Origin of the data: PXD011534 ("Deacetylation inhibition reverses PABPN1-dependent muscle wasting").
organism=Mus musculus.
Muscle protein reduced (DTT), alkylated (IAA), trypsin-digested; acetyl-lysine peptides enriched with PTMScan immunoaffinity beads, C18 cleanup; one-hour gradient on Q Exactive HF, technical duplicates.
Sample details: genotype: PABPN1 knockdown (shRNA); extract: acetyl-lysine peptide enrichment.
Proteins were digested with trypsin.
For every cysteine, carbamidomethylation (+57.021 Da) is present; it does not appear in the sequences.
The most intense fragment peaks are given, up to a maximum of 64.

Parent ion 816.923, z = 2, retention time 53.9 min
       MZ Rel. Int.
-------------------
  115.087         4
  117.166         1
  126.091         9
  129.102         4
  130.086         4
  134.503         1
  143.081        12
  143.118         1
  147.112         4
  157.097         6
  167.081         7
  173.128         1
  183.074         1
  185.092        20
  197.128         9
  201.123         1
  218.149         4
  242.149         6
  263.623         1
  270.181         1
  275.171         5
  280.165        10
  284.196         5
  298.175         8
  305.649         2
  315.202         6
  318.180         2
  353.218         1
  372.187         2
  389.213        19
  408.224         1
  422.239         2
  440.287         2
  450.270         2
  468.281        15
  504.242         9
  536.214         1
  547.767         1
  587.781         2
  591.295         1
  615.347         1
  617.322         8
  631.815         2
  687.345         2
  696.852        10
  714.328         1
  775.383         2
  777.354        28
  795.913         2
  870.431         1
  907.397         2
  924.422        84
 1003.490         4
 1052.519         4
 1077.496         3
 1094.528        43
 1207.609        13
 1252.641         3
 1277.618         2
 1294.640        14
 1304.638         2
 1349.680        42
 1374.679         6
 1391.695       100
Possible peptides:
* AAVPSIK[+42.0106]FCLDNGAK (99%)
Modifications: acetylation on K7; Matched intensity: 84%; Backbone bonds with an ion: 13 of 14; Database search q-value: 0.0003; From protein: Phosphoglycerate kinase 1 (Pgk1, P09411); Protein's organism: Mus musculus
Annotation: 115.087 (a2), 126.091 (immonium K(ac)-NH3), 129.102 (y1-H2O), 130.086 (y1-NH3), 143.081 (b2), 143.118 (immonium K(ac)), 147.112 (y1), 157.097 (int PS-CO), 167.081 (int PS-H2O), 185.092 (int PS), 197.128 (int VP), 201.123 (y2-NH3), 218.149 (y2), 242.149 (b3), 275.171 (y3), 280.165 (int PSI-H2O), 284.196 (int IK[+42.0106]), 298.175 (int PSI), 318.180 (int K[+42.0106]F), 372.187 (y4-NH3), 389.213 (y4), 408.224 (b5-H2O), 468.281 (int PSIK[+42.0106]), 504.242 (y5), 536.214 (int FCLD), 547.767 (y9²⁺), 591.295 (int IK[+42.0106]FC), 615.347 (int PSIK[+42.0106]F), 617.322 (y6), 687.345 (y12-H2O²⁺), 775.383 (int PSIK[+42.0106]FC), 777.354 (y7), 907.397 (y8-NH3), 924.422 (y8), 1077.496 (y9-NH3), 1094.528 (y9), 1207.609 (y10), 1277.618 (y11-NH3), 1294.640 (y11), 1374.679 (y12-NH3), 1391.695 (y12)